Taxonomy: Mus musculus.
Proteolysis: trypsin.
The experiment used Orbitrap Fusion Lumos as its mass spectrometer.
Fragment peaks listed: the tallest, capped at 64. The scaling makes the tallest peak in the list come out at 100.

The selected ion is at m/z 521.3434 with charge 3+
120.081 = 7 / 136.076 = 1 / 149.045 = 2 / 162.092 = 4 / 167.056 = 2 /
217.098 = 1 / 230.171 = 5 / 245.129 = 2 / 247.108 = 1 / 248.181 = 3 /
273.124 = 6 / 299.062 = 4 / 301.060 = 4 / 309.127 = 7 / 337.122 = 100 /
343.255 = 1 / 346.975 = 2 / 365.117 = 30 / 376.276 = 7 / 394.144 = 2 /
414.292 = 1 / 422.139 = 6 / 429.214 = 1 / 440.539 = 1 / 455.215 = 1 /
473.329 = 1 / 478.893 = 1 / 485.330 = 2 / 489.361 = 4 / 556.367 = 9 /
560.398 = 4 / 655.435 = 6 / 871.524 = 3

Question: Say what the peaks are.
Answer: 120.08 F immonium, 230.17 tag ion, 343.26 b1+, 376.28 y1+, 414.29 b2+, 485.33 b3+, 489.36 y2+, 556.37 b4+, 560.40 y3+, 655.44 b5+, 871.52 b7-H2O+

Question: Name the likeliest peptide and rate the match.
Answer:
- (tmt)-LAAAVFSLAIK(tmt) - 99%

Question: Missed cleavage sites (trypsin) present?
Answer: No.